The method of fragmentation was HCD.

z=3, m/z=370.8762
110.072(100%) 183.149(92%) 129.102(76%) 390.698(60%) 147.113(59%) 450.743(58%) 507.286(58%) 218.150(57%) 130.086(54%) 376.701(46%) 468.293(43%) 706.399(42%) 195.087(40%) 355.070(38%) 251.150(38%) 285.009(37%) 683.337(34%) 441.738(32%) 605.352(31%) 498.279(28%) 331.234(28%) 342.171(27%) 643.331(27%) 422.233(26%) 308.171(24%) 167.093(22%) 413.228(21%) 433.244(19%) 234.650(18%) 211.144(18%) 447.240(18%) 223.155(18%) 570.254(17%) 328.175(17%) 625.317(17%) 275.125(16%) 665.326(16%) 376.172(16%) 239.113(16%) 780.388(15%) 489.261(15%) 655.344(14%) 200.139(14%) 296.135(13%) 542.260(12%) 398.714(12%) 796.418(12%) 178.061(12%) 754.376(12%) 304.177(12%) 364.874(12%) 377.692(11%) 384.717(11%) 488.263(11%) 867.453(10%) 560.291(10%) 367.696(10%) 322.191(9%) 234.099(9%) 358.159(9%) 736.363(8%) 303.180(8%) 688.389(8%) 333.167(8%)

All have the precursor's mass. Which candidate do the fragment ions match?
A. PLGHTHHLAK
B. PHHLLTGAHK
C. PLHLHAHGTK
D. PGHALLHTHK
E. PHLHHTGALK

Answer: A
Matches among the b and y ions: 16 for A, 2 for B, 4 for C, 2 for D and 5 for E.

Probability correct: 99%
Ion assignments: {"110.07": "H immonium", "183.15": "a(2)", "129.10": "y(1)-18", "390.70": "b(7)^2", "147.11": "y(1)", "450.74": "y(8)^2", "507.29": "y(9)^2", "218.15": "y(2)", "130.09": "y(1)-17", "468.29": "y(4)", "706.40": "y(6)", "195.09": "int. GH", "251.15": "int. HL", "441.74": "y(8)-18^2", "605.35": "y(5)", "498.28": "y(9)-18^2", "331.23": "y(3)", "643.33": "b(6)", "422.23": "y(7)^2", "308.17": "int. LGH", "167.09": "int. GH-28", "413.23": "y(7)-18^2", "234.65": "y(4)^2", "211.14": "b(2)", "447.24": "b(8)^2", "223.16": "int. HL-28", "625.32": "b(6)-18", "275.13": "int. HH", "376.17": "int. HTH", "239.11": "int. HT", "780.39": "b(7)", "200.14": "y(2)-18", "296.14": "int. GHT", "364.87": "prec-18^3", "488.26": "b(5)-18", "303.18": "y(5)^2", "688.39": "y(6)-18"}